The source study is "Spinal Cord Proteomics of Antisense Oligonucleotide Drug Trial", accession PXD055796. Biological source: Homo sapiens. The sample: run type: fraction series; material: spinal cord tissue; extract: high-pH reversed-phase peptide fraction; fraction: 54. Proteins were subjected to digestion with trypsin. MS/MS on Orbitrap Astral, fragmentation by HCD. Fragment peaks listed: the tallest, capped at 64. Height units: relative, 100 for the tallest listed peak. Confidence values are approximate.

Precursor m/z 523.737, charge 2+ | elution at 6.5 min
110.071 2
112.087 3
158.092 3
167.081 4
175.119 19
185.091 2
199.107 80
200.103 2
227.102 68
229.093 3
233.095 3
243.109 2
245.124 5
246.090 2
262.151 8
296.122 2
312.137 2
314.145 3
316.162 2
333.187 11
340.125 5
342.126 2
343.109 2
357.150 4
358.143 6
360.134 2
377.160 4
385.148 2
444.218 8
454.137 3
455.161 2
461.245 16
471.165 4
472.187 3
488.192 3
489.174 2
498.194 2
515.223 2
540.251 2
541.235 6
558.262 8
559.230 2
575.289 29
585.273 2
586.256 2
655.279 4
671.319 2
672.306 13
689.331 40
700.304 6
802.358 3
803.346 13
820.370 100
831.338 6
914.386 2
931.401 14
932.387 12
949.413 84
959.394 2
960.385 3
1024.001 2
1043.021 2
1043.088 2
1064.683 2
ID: [Acetyl]-M[Oxidation]QGPAGNASR (highly likely, 90%)
PTMs: acetylation on the N-terminus and oxidation on M1
Chemical formula: C40H67N15O16S
Calculated mass: 1045.4611 Da
Matched intensity: 14%
Backbone bonds with an ion: 4 of 9
From protein: Store-operated calcium entry regulator STIMATE (STIMATE, Q86TL2)
Residues: 1-10
Organism: Homo sapiens
Neutral mass: 1045.459 Da
Order taken from the database: M1-P4, A5-N7
Fragment ions: 175.119 -> y1, 262.151 -> y2, 333.187 -> y3, 575.289 -> y6, 472.187 -> b4, 158.092 -> y1-NH3, 245.124 -> y2-NH3, 316.162 -> y3-NH3, 558.262 -> y6-NH3, 455.161 -> b4-NH3, 515.223 -> precursor-NH3^2+, 112.087 -> imm. R-NH3